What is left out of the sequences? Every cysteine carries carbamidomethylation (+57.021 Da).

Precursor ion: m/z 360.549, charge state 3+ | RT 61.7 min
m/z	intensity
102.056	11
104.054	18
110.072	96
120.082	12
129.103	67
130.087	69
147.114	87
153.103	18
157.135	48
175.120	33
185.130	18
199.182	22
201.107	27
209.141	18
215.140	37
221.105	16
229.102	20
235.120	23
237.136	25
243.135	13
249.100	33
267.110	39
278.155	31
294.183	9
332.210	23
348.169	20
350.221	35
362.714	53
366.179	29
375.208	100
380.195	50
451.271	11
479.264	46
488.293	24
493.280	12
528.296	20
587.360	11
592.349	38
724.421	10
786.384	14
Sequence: ILEHVIPMK
Confidence: confident, 99%
Mods: none
Formula: C50H86N12O12S
Calculated monoisotopic mass: 1078.6209 Da
Share of listed intensity explained: 82%
Cleavages seen: 6 of 8
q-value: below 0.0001
Source protein: Kynurenine 3-monooxygenase (BNA4, Q5A7M3)
Position in protein: 78-86
Precursor neutral mass: 1078.625 Da
Residues whose order the peaks leave open: I1-E3
Matched peaks:
102.056	11	imm(E)
104.054	18	imm(M)
110.072	96	imm(H)
120.082	12	unassigned
129.103	67	y1-H2O
130.087	69	y1-NH3
147.114	87	y1
153.103	18	unassigned
157.135	48	unassigned
175.120	33	unassigned
185.130	18	unassigned
199.182	22	a2
201.107	27	PM-CO internal
209.141	18	HV-CO internal
215.140	37	LE-CO internal
221.105	16	unassigned
229.102	20	PM internal
235.120	23	unassigned
237.136	25	HV internal
243.135	13	LE internal
249.100	33	EH-H2O internal
267.110	39	EH internal
278.155	31	y2
294.183	9	y5^2
332.210	23	unassigned
348.169	20	EHV-H2O internal
350.221	35	HVI internal
362.714	53	y6^2
366.179	29	EHV internal
375.208	100	y3
380.195	50	LEH internal
451.271	11	unassigned
479.264	46	LEHV internal
488.293	24	y4
493.280	12	b4
528.296	20	unassigned
587.360	11	y5
592.349	38	b5
724.421	10	y6
786.384	14	unassigned

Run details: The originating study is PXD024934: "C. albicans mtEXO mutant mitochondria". Biological source: Candida albicans. Sample conditions: material: isolated mitochondria; extract: FASP trypsin digest. Enzyme: trypsin. Instrument: LTQ Orbitrap Elite, HCD.